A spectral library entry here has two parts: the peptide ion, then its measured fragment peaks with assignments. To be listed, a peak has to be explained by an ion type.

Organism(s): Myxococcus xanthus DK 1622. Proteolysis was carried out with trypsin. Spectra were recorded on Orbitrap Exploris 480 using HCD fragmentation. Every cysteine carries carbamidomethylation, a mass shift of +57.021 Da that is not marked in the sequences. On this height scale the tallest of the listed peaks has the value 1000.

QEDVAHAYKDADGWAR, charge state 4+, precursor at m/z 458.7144
430.540|296 y11+++
430.870|343 y11+++ isotope
432.238|168 y3+
449.188|206 b8-NH3++
454.214|1000 y12+++
454.463|531 parent-NH3++++
489.257|782 y4+
525.582|457 y14+++
576.776|350 y10++
604.284|367 y5+
606.276|185 b11-NH3++
675.325|218 y6+
680.827|195 y12++
790.349|362 y7+
Probability: 99%

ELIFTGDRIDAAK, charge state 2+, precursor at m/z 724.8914
289.187|397 y3+
338.211|116 b3-H2O+
356.219|287 b3+
465.247|210 y9-NH3++
547.288|260 y10++
603.827|383 y11++
660.371|119 y12++
673.404|122 y6+
715.890|828 parent-H2O++
845.451|396 y8+
946.493|548 y9+
1075.567|121 y10-H2O+
1076.549|135 y10-NH3+
1093.569|1000 y10+
1160.580|259 b10+
1206.656|326 y11+
1231.650|112 b11+
1302.669|374 b12+
Probability: 99%

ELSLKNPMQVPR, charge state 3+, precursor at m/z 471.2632
255.145|128 y2-NH3+
272.172|224 y2+
329.219|27 internal-SLK
334.191|55 b6-H2O++
356.231|16 internal-LKN
357.158|26 internal-PMQ
364.200|93 y6++
371.241|205 y3+
382.719|24 b7-H2O++
383.209|18 b7-NH3++
421.222|15 y7++
425.242|58 b4-H2O+
443.262|120 internal-SLKN
476.755|16 y8-NH3++
481.289|114 y4-H2O+
482.275|136 y4-NH3+
485.270|138 y8++
499.299|1000 y4+
541.812|16 y9++
553.335|227 b5-H2O+
571.344|18 b5+
576.816|53 y10-NH3++
585.327|147 y10++
613.314|14 y5-NH3+
630.339|112 y5+
641.871|20 y11++
667.378|444 b6-H2O+
685.385|81 b6+
710.371|22 y6-NH3+
727.392|374 y6+
764.431|32 b7-H2O+
841.436|212 y7+
895.470|24 b8-H2O+
969.529|31 y8+
Probability: 99%

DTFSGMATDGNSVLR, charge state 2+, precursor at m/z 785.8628
274.119|83 internal-FSG-H2O
276.101|43 internal-SGM
288.203|101 y2+
292.129|54 internal-FSG
336.156|30 a3+
346.140|344 b3-H2O+
364.151|76 b3+
387.272|42 y3+
423.173|27 internal-FSGM
433.172|47 b4-H2O+
451.182|82 b4+
474.305|62 y4+
490.194|134 b5-H2O+
508.203|64 b5+
588.349|38 y5+
595.286|41 y12-H2O++
621.235|87 b6-H2O+
639.247|84 b6+
645.369|357 y6+
668.821|51 y13-H2O++
677.823|44 y13++
692.270|67 b7-H2O+
710.281|66 b7+
760.395|330 y7+
776.864|35 parent-H2O++
843.440|41 y8-H2O+
844.422|29 y8-NH3+
861.443|790 y8+
914.471|75 y9-H2O+
932.480|1000 y9+
1063.521|287 y10+
1102.532|44 y11-H2O+
1120.542|643 y11+
1189.564|64 y12-H2O+
1207.575|583 y12+
1354.644|82 y13+
Probability: 99%

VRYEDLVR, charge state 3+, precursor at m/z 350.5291
256.177|415 b2+
257.160|92 y2-NH3+
274.187|1000 y2+
387.271|607 y3+
391.247|63 a3+
419.243|141 b3+
449.215|88 internal-RYE
466.750|252 y7-H2O++
475.758|377 y7++
484.290|67 y4-H2O+
502.299|480 y4+
520.288|125 a4+
548.282|190 b4+
564.245|122 internal-RYED
613.334|112 y5-H2O+
631.344|48 y5+
645.303|115 b5-H2O+
663.311|652 b5+
776.394|60 b6+
Probability: 99%